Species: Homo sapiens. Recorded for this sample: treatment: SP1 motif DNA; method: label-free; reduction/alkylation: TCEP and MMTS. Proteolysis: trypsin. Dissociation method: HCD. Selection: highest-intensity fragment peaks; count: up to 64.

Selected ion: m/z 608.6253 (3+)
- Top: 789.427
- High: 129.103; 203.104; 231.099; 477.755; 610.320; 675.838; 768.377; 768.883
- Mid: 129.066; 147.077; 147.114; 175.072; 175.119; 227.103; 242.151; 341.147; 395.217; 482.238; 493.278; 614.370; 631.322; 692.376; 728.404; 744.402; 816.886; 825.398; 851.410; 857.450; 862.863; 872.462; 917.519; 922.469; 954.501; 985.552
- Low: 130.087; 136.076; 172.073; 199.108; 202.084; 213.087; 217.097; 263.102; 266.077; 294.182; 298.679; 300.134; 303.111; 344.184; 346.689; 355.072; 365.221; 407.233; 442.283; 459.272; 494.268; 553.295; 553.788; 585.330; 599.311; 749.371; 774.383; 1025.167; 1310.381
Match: SSNGQMNGMKPPLSGYR [99%]
Elemental formula: C75H122N24O25S2
Calculated monoisotopic mass: 1822.8454 Da
Bonds covered: 10 of 16
From protein: Protein SPT2 homolog (SPTY2D1, Q68D10)
Position in protein: 551-567
Protein's organism: Homo sapiens
Precursor neutral mass: 1822.854 Da
Order not shown by the fragments: G4-Q5, G8-M9, P12-L13, S14-Y16
Interpreted peaks: y7 = 789.427 | y11^2+ = 610.320 | y14^2+ 13C = 768.883 | y12^2+ = 675.838 | y14^2+ = 768.377 | y7^2+ = 395.217 | y6 = 692.376 | y15^2+ = 825.398 | a2 = 147.077 | b2 = 175.072 | y4 = 482.238 | y8 = 917.519 | y1 = 175.119 | y15-NH3^2+ = 816.886 | y10^2+ = 553.295 | y6^2+ = 346.689 | int. NG = 172.073 | imm. Y = 136.076 | int. NGQ = 300.134 | int. MNG = 303.111 | int. SN = 202.084